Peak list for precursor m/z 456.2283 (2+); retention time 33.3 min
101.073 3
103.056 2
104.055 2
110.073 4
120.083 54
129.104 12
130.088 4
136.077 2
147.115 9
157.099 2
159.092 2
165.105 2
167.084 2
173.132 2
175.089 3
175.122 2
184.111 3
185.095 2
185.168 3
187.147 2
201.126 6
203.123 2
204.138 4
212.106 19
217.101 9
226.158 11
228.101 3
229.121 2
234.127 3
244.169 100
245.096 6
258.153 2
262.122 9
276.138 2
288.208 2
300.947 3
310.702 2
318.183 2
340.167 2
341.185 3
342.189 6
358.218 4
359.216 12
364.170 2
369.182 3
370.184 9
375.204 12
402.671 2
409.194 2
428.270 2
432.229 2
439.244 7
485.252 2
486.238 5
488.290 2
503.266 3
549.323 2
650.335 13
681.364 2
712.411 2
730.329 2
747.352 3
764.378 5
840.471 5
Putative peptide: FNFQGNGK - 0.99
Calculated mass: 910.4297 Da | Matched intensity: 36% | Species: Brochothrix thermosphacta | Order not fixed by the main ion series: none
Annotation:
101.07 → imm Q
120.08 → imm F
129.10 → y1-H2O+
130.09 → y1-NH3+
147.12 → y1+
204.14 → y2+
234.13 → a2+
245.10 → b2-NH3+
262.12 → b2+
318.18 → y3+
375.20 → y4+
409.19 → b3+
486.24 → y5-NH3+
503.27 → y5+
650.34 → y6+
747.35 → y7-NH3+
764.38 → y7+

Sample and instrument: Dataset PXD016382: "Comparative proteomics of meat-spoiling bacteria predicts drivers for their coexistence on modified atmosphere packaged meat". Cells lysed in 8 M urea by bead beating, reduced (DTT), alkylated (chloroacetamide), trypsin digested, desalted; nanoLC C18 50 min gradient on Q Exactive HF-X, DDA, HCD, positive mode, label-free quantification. The proteins were cleaved with trypsin. Acquisition details: instrument Q Exactive HF-X, fragmentation HCD.